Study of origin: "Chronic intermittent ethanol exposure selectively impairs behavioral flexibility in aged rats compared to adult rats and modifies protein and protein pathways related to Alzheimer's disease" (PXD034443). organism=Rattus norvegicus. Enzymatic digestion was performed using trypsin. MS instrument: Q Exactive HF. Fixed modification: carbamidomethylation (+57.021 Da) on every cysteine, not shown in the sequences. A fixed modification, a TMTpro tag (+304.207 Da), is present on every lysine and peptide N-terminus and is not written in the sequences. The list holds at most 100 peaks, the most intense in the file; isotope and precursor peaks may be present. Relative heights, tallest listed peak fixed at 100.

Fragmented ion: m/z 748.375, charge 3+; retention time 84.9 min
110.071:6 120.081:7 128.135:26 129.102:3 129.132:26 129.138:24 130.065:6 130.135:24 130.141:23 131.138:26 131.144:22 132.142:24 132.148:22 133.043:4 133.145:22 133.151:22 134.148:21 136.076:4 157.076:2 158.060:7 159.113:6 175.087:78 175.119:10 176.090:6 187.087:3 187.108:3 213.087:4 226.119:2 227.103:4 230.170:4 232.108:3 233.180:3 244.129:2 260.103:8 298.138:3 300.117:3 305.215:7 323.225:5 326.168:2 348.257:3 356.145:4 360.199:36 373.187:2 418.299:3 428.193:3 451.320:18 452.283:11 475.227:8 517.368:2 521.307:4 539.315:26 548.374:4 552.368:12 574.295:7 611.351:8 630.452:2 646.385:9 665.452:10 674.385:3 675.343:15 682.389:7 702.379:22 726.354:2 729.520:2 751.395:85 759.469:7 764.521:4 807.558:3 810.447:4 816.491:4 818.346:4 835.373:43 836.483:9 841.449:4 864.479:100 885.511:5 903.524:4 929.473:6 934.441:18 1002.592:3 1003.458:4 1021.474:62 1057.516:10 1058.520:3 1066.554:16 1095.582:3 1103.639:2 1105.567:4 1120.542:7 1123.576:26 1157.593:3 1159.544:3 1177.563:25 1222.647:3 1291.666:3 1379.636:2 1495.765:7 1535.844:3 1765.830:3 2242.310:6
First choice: FSPDLW(ox)GVSVCTVDGQR
Certainty: 90%
Modifications: oxidation on W6 | Elemental formula: C92[13C]7H152N24[15N]2O31S | Monoisotopic mass: 2242.1013 Da | Intensity explained: 72% | Bond coverage: 14 of 16 | Precursor neutral mass: 2242.103 Da | Stretches of unproven order: P3-D4, G15-Q16
Explained peaks:
* 175.12 = y(1)
* 360.20 = y(3)
* 475.23 = y(4)
* 574.30 = y(5)
* 675.34 = y(6)
* 835.37 = y(7)
* 934.44 = y(8)
* 1021.47 = y(9)
* 1120.54 = y(10)
* 1177.56 = y(11)
* 1379.64 = y(12)
* 452.28 = b(1)
* 539.32 = b(2)
* 751.40 = b(4)
* 864.48 = b(5)
* 1066.55 = b(6)
* 1123.58 = b(7)
* 1222.65 = b(8)
* 818.35 = y(7)-NH3
* 1003.46 = y(9)-H2O
* 1159.54 = y(11)-H2O
* 521.31 = b(2)-H2O
* 1105.57 = b(7)-H2O
* 1291.67 = b(9)-H2O
* 836.48 = a(5)
* 1095.58 = a(7)
* 159.11 = int(VS-CO)
* 187.11 = int(VS)
* 213.09 = int(PD)
* 226.12 = int(GVS-H2O)
* 232.11 = int(W(ox)G-CO)
* 244.13 = int(GVS)
* 260.10 = int(W(ox)G)
* 300.12 = int(SPD)
* 373.19 = int(LW(ox)G)
* 120.08 = F immonium
* 133.04 = C(cam) immonium
* 305.22 = cleaved tag
* 128.14 = tag reporter
* 129.13 = tag reporter
* 129.14 = tag reporter
* 130.14 = tag reporter
* 130.14 = tag reporter
* 131.14 = tag reporter
* 131.14 = tag reporter
* 132.14 = tag reporter
* 132.15 = tag reporter
* 133.15 = tag reporter
* 133.15 = tag reporter
* 134.15 = tag reporter